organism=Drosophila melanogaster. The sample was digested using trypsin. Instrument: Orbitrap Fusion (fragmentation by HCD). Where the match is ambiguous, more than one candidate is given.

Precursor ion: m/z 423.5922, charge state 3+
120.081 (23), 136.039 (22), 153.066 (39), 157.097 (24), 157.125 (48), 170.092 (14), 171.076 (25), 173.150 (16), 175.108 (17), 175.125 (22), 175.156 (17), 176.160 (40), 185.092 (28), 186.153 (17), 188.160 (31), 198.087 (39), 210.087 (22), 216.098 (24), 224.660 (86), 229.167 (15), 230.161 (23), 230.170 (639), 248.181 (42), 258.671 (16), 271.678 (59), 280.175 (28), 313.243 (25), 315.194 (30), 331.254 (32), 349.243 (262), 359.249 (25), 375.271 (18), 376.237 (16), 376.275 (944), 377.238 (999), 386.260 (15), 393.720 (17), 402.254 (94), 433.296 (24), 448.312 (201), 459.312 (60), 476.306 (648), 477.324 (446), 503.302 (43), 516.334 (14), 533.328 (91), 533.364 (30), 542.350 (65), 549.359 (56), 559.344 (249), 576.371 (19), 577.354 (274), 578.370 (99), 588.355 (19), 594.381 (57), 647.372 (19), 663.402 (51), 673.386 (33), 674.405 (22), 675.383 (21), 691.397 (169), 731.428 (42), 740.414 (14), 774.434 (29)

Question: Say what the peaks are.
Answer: 376.275 y1, 477.324 y2, 578.370 y3, 377.238 b1, 476.306 b2, 577.354 b3, 691.397 b4, 359.249 y1-NH3, 459.312 y2-H2O, 230.161 y2-H2O²⁺, 674.405 y4-H2O, 675.383 y4-NH3, 559.344 b3-H2O, 673.386 b4-H2O, 774.434 b5-H2O, 349.243 a1, 448.312 a2, 549.359 a3, 663.402 a4, 198.087 internal TN-H2O, 216.098 internal TN, 120.081 Imm-F, 230.170 cleaved tag

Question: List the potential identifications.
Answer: (tmt)-FVTNTTK(tmt) (confidence 98%)

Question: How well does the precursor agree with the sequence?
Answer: m/z calculated: 423.5920. Resulting error: +0.5 ppm.